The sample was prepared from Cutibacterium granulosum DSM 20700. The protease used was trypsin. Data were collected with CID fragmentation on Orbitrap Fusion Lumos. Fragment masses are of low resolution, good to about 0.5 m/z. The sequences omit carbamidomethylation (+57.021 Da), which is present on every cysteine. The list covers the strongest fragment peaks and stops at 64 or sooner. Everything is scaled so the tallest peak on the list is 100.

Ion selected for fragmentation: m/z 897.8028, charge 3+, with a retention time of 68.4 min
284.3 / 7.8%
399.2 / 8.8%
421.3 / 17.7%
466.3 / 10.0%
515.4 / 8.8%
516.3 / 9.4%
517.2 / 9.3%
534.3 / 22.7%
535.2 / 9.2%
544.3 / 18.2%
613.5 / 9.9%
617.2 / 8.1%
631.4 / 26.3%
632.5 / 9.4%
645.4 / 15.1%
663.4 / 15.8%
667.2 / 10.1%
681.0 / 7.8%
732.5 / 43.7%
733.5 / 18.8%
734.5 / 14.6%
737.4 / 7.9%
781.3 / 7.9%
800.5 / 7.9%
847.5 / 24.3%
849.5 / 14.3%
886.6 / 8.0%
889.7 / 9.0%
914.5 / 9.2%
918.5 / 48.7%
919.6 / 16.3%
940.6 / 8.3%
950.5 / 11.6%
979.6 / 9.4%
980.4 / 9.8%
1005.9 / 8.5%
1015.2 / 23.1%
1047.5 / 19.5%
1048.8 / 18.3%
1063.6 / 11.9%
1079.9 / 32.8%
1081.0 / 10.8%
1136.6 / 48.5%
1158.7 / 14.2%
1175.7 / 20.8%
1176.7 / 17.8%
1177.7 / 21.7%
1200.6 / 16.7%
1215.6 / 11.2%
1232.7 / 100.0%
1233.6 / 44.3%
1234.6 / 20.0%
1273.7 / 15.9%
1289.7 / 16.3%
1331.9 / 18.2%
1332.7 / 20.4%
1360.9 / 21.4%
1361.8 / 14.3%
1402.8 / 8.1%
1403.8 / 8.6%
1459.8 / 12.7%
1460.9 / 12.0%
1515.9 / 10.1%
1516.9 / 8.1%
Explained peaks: 284.3 y2, 544.3 y4, 631.4 y5, 732.5 y6, 847.5 y7, 918.5 y8, 1047.5 y9, 1175.7 y10, 1232.7 y11, 1402.8 y13, 1515.9 y14, 979.6 y18^2, 1015.2 y19^2, 1079.9 y20^2, 1136.6 y21^2, 1200.6 y22^2, 800.5 y22^3, 421.3 b3, 534.3 b4, 663.4 b5, 849.5 b7, 950.5 b8, 1063.6 b9, 1289.7 b11, 1360.9 b12, 681.0 b12^2, 1459.8 b13, 980.4 b18^2, 1215.6 y11-NH3, 516.3 b4-H2O, 645.4 b5-H2O or b11^2, 1158.7 b10-H2O or y10-NH3, 535.2 b4 isotope, 632.5 y5 isotope, 733.5 y6 isotope, 919.6 y8 isotope, 1233.6 y11 isotope, 1361.8 b12 isotope, 1403.8 y13 isotope, 1460.9 b13 isotope
Proposed peptides:
#1 YEKLEADTLILAVGQEADTSFLHK (99%)
PTMs: none
Chemical formula: C121H191N29O40
Calculated monoisotopic mass: 2690.3803 Da
Bonds covered: 20 of 23
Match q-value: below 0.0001
Measured neutral mass: 2690.387 Da
Residues whose order the peaks leave open: Y1-E2, F21-L22, H23-K24